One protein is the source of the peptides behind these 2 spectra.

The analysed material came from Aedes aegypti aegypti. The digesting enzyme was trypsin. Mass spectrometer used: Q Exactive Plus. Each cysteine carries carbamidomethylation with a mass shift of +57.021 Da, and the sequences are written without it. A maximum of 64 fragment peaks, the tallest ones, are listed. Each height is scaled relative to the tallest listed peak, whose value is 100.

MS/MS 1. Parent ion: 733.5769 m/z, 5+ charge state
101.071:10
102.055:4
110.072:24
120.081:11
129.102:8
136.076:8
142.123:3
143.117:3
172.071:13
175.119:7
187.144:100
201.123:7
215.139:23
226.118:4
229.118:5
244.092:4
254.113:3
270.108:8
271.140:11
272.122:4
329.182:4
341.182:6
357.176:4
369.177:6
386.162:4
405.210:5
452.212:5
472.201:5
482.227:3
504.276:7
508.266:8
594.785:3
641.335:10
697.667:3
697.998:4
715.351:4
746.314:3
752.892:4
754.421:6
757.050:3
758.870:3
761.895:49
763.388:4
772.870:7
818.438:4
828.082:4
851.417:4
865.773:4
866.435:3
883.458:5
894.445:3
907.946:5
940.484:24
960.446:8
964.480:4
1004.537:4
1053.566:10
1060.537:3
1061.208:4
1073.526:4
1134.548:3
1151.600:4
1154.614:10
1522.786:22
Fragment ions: y1 175.119, y3 405.210, y4 504.276, y5 641.335, y6 754.421, y7 883.458, y8 940.484, y9 1053.566, y10 1154.614, y14 1522.786, y14²⁺ 761.895, y14³⁺ 508.266, y15²⁺ 818.438, y20²⁺ 1134.548, y22³⁺ 828.082, y23³⁺ 865.773, y28³⁺ 1060.537, b2 215.139, b3 329.182, y7-NH3 866.435, y14-H2O²⁺ 752.892, b4-NH3 369.177, a2 187.144, NG internal 172.071, VT internal 201.123, DL internal 229.118, QD internal 244.092, PGD internal 270.108, NGV internal 271.140, GVD internal 272.122, DLQ internal 357.176, DLQD internal 472.201, Imm-Q 101.071, Imm-E 102.055, Imm-H 110.072
ID: TINGVDLQDIITLHDDQHIPGDVTIGELHVTER (secure, 99%)

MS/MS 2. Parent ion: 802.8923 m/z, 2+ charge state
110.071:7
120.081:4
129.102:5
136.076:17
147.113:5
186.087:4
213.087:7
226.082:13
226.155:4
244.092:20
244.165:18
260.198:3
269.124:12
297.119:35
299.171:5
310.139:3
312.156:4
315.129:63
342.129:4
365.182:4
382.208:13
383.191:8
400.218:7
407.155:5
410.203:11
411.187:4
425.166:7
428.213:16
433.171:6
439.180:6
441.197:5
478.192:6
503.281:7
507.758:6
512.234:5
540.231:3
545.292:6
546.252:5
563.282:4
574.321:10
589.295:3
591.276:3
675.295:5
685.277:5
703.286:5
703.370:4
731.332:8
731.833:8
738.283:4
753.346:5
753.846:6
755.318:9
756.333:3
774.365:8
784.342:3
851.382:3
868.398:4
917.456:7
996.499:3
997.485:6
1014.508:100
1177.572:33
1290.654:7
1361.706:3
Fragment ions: y1 147.113, y2 260.198, y4 503.281, y5 574.321, y8 917.456, y9 1014.508, y9²⁺ 507.758, y10 1177.572, y10²⁺ 589.295, y11 1290.654, b2 244.092, b3 315.129, b4 428.213, b5 591.276, y1-H2O 129.102, y9-H2O 996.499, y9-NH3 997.485, b2-H2O 226.082, b3-H2O 297.119, b4-H2O 410.203, b4-NH3 411.187, a4 400.218, a5 563.282, NA internal 186.087, PD internal 213.087, NAL internal 299.171, PDV internal 312.156, PDVE internal 441.197, PDVEA internal 512.234, Imm-Y 136.076
ID: ENALYPDVEANELK (secure, 99%)

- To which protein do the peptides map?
  AAEL008829-PA (AaeL_AAEL008829, A0A1S4FKP5).